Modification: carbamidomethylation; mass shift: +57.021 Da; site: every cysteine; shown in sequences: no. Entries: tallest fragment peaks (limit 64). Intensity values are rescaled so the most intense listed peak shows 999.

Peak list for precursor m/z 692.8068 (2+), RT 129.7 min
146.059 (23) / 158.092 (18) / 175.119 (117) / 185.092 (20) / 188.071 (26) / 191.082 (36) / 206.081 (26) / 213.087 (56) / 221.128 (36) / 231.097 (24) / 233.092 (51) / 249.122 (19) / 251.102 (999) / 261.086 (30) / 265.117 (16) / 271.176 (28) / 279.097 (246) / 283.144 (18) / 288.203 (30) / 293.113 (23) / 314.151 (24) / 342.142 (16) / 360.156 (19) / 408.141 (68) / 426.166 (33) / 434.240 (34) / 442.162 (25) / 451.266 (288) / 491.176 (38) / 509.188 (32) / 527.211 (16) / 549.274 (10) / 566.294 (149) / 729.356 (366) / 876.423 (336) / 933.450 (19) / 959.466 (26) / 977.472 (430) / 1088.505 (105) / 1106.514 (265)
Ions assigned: y(1)+ +R 175.119 | y(2)+ +L 288.203 | y(3)+ +Y 451.266 | y(4)+ +D 566.294 | y(5)+ +Y 729.356 | y(6)+ +F 876.423 | y(7)+ +T 977.472 | y(8)+ +E 1106.514 | b(2)+ +DY 279.097 | b(3)+ +E 408.141 | b(4)+ +T 509.188 | y(1)-NH3+ 158.092 | y(2)-NH3+ 271.176 | y(3)-NH3+ 434.240 | y(7)-H2O+ 959.466 | y(8)-H2O+ 1088.505 | b(2)-H2O+ 261.086 | b(4)-H2O+ 491.176 | a(2)+ 251.102 | internal ET-H2O 213.087 | internal TF-CO 221.128 | internal ET 231.097 | internal TF 249.122 | internal YE-CO 265.117 | internal YE 293.113 | internal FYD 426.166 | internal YDY 442.162 | internal TFYD 527.211
Likeliest peptide: DYETFYDYLR
Posterior probability: 99%
PTMs: none | Share of listed intensity explained: 93% | Backbone bonds with an ion: 8 of 9 | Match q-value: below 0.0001 | Neutral mass: 1383.599 Da

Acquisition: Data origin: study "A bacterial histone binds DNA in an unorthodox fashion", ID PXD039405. Conditions of this sample: organism: Bdellovibrio bacteriovorus; material: cells; extract: whole cell extract; method: Q Exactive, HCD, 120 min gradient. Digestion was done with trypsin. Ion dissociation was performed by HCD.